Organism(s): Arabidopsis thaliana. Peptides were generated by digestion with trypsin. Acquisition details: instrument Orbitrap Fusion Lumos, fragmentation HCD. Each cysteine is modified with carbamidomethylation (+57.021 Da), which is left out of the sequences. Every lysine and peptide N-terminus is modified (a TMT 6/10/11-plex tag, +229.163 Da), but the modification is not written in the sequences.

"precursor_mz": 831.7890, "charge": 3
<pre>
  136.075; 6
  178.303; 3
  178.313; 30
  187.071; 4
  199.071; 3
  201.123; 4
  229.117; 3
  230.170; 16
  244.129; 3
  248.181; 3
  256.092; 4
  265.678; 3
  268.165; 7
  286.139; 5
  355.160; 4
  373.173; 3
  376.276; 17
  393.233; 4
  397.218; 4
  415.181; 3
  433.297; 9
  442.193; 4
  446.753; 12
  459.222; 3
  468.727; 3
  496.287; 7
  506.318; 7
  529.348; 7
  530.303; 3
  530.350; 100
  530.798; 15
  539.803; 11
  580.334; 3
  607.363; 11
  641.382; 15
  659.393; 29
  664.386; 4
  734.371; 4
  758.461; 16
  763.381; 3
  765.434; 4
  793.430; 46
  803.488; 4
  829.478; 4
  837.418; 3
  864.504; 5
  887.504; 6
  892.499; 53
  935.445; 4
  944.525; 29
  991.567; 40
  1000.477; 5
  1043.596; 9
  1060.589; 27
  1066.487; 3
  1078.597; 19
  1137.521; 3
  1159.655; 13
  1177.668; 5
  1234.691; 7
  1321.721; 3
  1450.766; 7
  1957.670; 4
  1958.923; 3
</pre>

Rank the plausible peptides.
- YLTGEVVSVGSEVGEVEPGK (very strong, 99%)

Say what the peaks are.
376.276	y_1
433.297	y_2
530.350	y_3
265.678	y_3 2+
659.393	y_4
758.461	y_5
887.504	y_6
944.525	y_7
1043.596	y_8
393.233	b_1
506.318	b_2
607.363	b_3
664.386	b_4
793.430	b_5
892.499	b_6
991.567	b_7
1078.597	b_8
1177.668	b_9
1234.691	b_10
1321.721	b_11
1450.766	b_12
641.382	y_4-H2O
1060.589	b_8-H2O
1159.655	b_9-H2O
765.434	a_5
864.504	a_6
187.071	int GE
201.123	int EV-CO
229.117	int EV
244.129	int SVG
286.139	int GEV
373.173	int VGSE
415.181	int EVGE
136.075	imm(Y)
230.170	whole tag
Apparently also in the isolation window: CGTSVNSMALELYDDSGSK (3+, m/z 831.41): b_5 734.371, y_6 837.418, b_7 935.445, y_7 1000.477, b_8 1066.487, b_9 1137.521